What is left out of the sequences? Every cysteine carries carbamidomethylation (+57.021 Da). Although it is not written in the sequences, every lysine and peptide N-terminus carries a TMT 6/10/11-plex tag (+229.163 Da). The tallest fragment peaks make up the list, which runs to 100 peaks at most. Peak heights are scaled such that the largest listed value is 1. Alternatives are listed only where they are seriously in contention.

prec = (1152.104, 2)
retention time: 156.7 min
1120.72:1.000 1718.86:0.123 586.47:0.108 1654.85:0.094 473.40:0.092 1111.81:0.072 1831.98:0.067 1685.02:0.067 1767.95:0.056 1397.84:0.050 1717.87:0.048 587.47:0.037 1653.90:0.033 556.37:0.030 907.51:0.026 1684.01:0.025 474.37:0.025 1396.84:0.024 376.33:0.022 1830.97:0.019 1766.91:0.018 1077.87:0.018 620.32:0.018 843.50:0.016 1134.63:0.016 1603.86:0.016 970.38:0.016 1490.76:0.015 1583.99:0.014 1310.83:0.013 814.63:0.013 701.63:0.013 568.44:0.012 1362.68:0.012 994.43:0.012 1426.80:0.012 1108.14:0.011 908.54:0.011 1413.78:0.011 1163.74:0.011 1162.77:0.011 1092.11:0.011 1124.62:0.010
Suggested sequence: M[+15.9949]QDTSVSFGYQLDLPK (prob. 90%)
Elemental formula: C97[13C]8H165N21[15N]2O32S
Calculated mass: 2302.1921 Da
Intensity explained: 21%
Bonds covered: 6 of 15
Protein: Mitochondrial import receptor subunit TOM40 homolog (TOMM40, O96008)
Taxon: Homo sapiens
Precursor neutral mass: 2302.193 Da
Residues the ladder does not order: M1-D3, T4-V6, S7-Q11, L12-D13
Identified fragments: 376.33 (y1), 473.40 (y2), 474.37 (y2 13C), 568.44 (y3-H2O), 586.47 (y3), 587.47 (y3 13C), 620.32 (b3), 814.63 (y5), 907.51 (b6), 908.54 (b6 13C), 1124.62 (b8-NH3), 1396.84 (y10), 1684.01 (y13), 1717.87 (b13), 1830.97 (b14)

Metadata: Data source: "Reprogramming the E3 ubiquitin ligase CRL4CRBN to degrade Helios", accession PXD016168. The sample was taken from Homo sapiens. Sample conditions: run type: fraction series; strain: Jurkat; material: cells; health: T-cell acute lymphoblastic leukemia cell line; time: 4 hours; tmt channels: vehicle (DMSO) x3, ALV1 1 µM, ALV2 1 µM; fraction: 17. enzyme=trypsin. Spectra were acquired by CID fragmentation; the instrument was Orbitrap Fusion Lumos. Fragment tolerance: 0.5 m/z.